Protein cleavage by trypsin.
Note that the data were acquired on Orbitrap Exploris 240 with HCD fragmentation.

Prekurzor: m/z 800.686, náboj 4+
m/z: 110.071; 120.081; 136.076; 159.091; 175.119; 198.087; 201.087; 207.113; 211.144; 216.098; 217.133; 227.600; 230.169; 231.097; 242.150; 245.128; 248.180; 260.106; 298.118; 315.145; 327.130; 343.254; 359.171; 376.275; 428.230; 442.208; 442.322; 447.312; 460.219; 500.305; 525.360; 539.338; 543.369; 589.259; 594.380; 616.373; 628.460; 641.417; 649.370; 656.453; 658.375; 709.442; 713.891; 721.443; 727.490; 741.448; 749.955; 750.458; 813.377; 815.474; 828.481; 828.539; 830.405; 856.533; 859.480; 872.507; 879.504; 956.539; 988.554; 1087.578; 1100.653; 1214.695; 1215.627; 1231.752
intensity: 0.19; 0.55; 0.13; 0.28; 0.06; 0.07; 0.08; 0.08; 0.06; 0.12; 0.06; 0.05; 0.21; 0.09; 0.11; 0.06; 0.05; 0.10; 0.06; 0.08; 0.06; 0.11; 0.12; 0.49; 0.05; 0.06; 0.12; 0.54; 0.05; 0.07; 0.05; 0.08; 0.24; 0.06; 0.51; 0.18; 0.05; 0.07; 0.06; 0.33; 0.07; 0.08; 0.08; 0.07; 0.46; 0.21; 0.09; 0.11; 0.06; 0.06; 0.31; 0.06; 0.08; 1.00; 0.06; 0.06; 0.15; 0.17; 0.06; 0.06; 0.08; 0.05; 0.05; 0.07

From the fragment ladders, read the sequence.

Precursor record: m/z 800.686 | charge 4+ | neutral mass 3198.715 Da.

For the y series, read from the C-terminus and start from water plus a proton (19.018):
y1 376.275: +357.257 = K(+229.16)
y2 447.312: +71.037 = A
y3 594.380: +147.068 = F
y4 741.448: +147.068 = F
y5 828.481: +87.033 = S
y6 956.539: +128.058 = Q
y7 1087.578: +131.039 = M
y8 1215.627: +128.049 = Q
Last y ion to MH+: 1984.10 = an unresolved gap

The b-ion series, read from the N-terminus, with a start of 1.007 (one proton):
b1 343.254: +342.247 = L/I with the terminal +229.16
b2 442.322: +99.068 = V
b3 543.369: +101.047 = T
b4 656.453: +113.084 = L/I
b5 727.490: +71.037 = A
b6 856.533: +129.043 = E
b8 1100.653: +244.120 = a gap consistent with F + P, or L/I + M
b9 1214.695: +114.042 = N

Across the two ladders, b 1214.695 to the complement of y 1215.627: 770.41 = an unresolved gap

These steps get as far as [TMT6plex]-LVTLAE<gap 244.120>N<gap 770.41>QMQSFFAK[TMT6plex], leaving the gaps open. Any L could be I.

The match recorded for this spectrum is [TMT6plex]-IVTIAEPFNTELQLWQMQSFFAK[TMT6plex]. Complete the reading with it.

244.120: PF, 244.121 by calculation
770.41: TELQLW, 770.396 by calculation
Total: 3198.719 Da calculated, 3198.715 Da from the precursor.

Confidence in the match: near certain
Ion assignments: 376.275 = y1, 447.312 = y2, 594.380 = y3, 741.448 = y4, 828.481 = y5, 956.539 = y6, 1087.578 = y7, 1215.627 = y8, 343.254 = b1, 442.322 = b2, 543.369 = b3, 656.453 = b4, 727.490 = b5, 856.533 = b6, 1100.653 = b8, 1214.695 = b9, 525.360 = b3-H2O, 628.460 = a4, 828.539 = a6, 198.087 = NT-H2O internal, 201.087 = AE internal, 216.098 = NT internal, 217.133 = PF-CO internal, 231.097 = TE internal, 242.150 = LQ internal, 245.128 = PF internal, 260.106 = QM internal, 315.145 = WQ internal, 359.171 = PFN internal, 428.230 = QLW internal, 460.219 = PFNT internal, 589.259 = PFNTE internal, 120.081 = immonium F, 159.091 = immonium W, 230.169 = tag ion